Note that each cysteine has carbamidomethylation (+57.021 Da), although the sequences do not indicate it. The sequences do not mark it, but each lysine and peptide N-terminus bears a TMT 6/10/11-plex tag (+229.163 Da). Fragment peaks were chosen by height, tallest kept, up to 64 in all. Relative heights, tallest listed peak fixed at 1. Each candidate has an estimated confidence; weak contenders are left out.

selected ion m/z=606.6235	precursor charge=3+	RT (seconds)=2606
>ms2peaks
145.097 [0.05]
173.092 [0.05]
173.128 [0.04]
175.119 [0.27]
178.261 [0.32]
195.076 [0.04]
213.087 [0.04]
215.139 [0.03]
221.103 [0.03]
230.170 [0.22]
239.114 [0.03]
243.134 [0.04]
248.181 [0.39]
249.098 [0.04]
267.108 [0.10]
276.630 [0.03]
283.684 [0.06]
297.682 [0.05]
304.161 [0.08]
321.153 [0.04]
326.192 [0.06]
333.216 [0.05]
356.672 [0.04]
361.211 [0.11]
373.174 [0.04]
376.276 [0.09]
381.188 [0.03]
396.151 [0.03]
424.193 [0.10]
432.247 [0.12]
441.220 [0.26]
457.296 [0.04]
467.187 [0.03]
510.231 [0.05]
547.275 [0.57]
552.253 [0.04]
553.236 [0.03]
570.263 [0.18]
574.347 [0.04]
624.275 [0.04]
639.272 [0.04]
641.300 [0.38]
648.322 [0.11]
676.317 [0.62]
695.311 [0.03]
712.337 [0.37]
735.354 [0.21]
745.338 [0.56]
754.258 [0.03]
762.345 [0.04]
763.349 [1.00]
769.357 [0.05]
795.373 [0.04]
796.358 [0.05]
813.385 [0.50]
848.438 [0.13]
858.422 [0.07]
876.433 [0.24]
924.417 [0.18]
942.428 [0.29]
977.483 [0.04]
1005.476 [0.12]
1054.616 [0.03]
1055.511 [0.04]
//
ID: MADESLETAAEHER
Match probability: 99%
Modified residues: only the fixed ones; Calculated mass: 1816.8464 Da; Mass error: +1.2 ppm; Intensity explained: 84%; Bonds covered: 13 of 13; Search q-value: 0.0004; Precursor neutral mass: 1816.849 Da; Stretches of unproven order: none
Fragment matches: y1 +R at 175.119; y2 +E at 304.161; y3 +H at 441.220; y4 +E at 570.263; y5 +A at 641.300; y5++ at 321.153; y6 +A at 712.337; y6++ at 356.672; y7 +T at 813.385; y8 +E at 942.428; y9 +L at 1055.511; b1 +M at 361.211; b2 +A at 432.247; b3 +D at 547.275; b4 +E at 676.317; b5 +S at 763.349; b6 +L at 876.433; b7 +E at 1005.476; y3-NH3 at 424.193; y4-H2O at 552.253; y4-NH3 at 553.236; y4-H2O++ at 276.630; y5-NH3 at 624.275; y6-NH3 at 695.311; y7-H2O at 795.373; y7-NH3 at 796.358; y8-H2O at 924.417; b5-H2O at 745.338; b6-H2O at 858.422; a1 at 333.216; a4 at 648.322; a5 at 735.354; a6 at 848.438; a7 at 977.483; int(TA-CO) at 145.097; int(TA) at 173.092; int(LE-CO) at 215.139; int(EH-CO) at 239.114; int(LE) at 243.134; int(EH-H2O) at 249.098; int(EH) at 267.108; int(ETAA) at 373.174; int(EHE) at 396.151; int(AEHE) at 467.187; tag ion at 230.170

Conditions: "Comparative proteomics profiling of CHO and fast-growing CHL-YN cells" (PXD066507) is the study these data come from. The analysed material came from Cricetulus griseus. Sample conditions: tmt channels: CHO-K1-IgG cells, CHL-YN-IgG cells, lung tissue (triplicates); fraction: 23. The proteins had been digested by trypsin. Spectra from Orbitrap Fusion Lumos, fragmentation method HCD.